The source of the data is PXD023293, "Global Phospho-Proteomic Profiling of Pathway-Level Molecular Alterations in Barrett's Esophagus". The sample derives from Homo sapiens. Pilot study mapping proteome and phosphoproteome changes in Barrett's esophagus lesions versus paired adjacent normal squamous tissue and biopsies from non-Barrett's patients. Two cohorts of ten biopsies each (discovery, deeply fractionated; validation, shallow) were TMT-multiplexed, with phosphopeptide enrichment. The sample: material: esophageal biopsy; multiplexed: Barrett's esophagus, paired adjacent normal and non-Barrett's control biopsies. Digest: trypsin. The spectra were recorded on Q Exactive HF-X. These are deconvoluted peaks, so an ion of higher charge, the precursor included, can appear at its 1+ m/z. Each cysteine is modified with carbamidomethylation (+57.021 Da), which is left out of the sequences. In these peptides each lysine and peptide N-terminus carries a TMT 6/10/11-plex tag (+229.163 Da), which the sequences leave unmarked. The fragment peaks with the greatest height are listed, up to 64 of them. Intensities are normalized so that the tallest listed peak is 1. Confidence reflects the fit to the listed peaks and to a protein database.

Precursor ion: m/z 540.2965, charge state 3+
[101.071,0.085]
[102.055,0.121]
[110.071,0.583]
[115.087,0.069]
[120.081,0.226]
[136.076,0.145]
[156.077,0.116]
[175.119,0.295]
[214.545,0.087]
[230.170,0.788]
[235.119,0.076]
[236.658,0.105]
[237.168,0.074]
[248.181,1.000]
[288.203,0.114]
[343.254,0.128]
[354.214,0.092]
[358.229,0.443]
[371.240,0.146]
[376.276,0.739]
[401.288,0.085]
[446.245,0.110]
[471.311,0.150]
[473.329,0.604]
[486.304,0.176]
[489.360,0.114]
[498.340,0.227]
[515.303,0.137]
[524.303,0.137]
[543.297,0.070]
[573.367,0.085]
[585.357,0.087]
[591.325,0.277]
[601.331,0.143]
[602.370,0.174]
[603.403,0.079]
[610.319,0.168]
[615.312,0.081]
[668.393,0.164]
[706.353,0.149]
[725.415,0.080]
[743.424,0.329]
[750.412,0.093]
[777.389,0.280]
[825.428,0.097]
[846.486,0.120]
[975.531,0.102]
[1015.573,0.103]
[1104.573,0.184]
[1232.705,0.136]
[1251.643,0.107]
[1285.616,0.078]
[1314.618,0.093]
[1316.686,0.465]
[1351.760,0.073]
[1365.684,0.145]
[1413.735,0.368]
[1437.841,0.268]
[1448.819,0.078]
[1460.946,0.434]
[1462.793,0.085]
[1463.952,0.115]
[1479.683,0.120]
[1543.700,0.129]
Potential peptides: {"LQNTGVADGYPVR": "firm"}
Modified residues: only the fixed ones
Chemical formula: C68[13C]4H116N19[15N]O22
Monoisotopic mass: 1617.8678 Da
Precursor error: -0.1 ppm
Intensity explained: 25%
Backbone bonds with an ion: 9 of 12
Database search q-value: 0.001
Protein: Palladin (PALLD, Q8WX93)
Fragment assignments: 230.170 cleaved tag; 743.424 b5; 175.119 y1; 777.389 y7; 591.325 y5; 668.393 b4-H2O; 471.311 b2; 706.353 y6; 371.240 y3; 136.076 immonium Y; 343.254 b1; 354.214 y3-NH3; 585.357 b3; 101.071 immonium Q; 725.415 b5-H2O